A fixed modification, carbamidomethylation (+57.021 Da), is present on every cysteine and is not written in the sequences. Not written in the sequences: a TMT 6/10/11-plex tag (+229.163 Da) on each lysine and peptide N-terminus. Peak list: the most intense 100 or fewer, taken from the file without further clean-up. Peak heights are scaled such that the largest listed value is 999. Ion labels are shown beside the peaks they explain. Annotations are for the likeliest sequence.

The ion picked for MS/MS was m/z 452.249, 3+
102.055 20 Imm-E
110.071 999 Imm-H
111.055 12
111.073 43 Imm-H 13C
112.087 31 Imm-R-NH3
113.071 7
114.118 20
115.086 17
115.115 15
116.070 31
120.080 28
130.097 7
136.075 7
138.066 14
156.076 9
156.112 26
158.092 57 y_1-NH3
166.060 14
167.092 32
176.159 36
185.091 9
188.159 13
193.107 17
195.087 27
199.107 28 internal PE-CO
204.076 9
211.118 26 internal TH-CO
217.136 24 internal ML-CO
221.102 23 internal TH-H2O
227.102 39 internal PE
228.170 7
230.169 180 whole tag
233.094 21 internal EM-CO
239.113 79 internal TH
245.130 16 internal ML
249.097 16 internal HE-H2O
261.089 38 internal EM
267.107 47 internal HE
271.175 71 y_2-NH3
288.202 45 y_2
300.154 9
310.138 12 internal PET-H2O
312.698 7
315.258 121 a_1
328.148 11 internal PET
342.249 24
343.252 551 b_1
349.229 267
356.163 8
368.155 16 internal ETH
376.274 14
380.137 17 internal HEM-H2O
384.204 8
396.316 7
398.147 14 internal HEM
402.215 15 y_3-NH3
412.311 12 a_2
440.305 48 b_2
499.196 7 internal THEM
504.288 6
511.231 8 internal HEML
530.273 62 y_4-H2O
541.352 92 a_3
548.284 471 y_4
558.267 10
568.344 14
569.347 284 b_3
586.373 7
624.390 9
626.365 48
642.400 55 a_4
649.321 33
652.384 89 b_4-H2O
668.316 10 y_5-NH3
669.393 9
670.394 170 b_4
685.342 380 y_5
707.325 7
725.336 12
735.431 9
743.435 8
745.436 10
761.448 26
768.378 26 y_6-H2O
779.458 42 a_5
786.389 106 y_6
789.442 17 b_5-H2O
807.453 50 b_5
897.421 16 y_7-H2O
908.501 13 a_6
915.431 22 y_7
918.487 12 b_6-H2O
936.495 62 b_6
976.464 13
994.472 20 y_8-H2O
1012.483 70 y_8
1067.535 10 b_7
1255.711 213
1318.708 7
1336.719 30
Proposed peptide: LPETHEMLR [99%]
Formula: C56[13C]4H100N15[15N]O17S; Calculated monoisotopic mass: 1353.7278 Da; Bonds covered: 7 of 8; Stretches of unproven order: L8-R9

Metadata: Organism(s): Nematostella vectensis. Recorded for this sample: material: decellularized mesoglea (extracellular matrix). Digestion protease: trypsin. Instrument | Q Exactive.